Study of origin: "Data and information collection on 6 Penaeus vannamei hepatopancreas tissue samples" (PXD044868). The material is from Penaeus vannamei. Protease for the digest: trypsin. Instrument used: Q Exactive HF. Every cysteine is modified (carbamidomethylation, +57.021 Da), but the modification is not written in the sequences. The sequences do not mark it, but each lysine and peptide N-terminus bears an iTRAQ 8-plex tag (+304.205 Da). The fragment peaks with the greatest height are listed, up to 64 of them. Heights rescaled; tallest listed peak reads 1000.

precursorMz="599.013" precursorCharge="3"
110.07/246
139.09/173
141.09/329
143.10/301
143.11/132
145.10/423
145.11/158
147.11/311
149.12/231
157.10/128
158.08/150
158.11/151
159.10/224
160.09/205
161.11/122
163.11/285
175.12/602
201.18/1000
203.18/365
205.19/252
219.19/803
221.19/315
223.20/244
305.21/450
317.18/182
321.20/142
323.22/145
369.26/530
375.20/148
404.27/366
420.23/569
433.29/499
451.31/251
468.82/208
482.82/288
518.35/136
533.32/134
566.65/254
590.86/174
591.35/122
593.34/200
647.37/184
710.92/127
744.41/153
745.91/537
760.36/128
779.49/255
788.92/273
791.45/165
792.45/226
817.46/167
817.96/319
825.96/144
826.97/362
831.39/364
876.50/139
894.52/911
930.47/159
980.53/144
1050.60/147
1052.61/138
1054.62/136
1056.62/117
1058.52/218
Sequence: KQVAQQEAER
Probability: 0.99
Runners-up: none in contention
Modifications: only the fixed ones
Molecular formula: C62[13C]14H131N23[15N]2O24
Monoisotopic mass: 1794.0209 Da
Matched intensity: 19%
Bond coverage: 6 of 9
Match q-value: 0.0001
Neutral mass: 1794.017 Da
Peptide ends: one end was not made by the enzyme
Order taken from the database: Q5-E7, A8-E9
Peaks accounted for: 175.12 y_1; 369.26 b_1 2+; 375.20 y_3; 433.29 b_2 2+; 482.82 b_3 2+; 518.35 b_4 2+; 593.34 p-NH3 3+; 710.92 b_7 2+; 760.36 y_6; 831.39 y_7; 930.47 y_8; 1058.52 y_9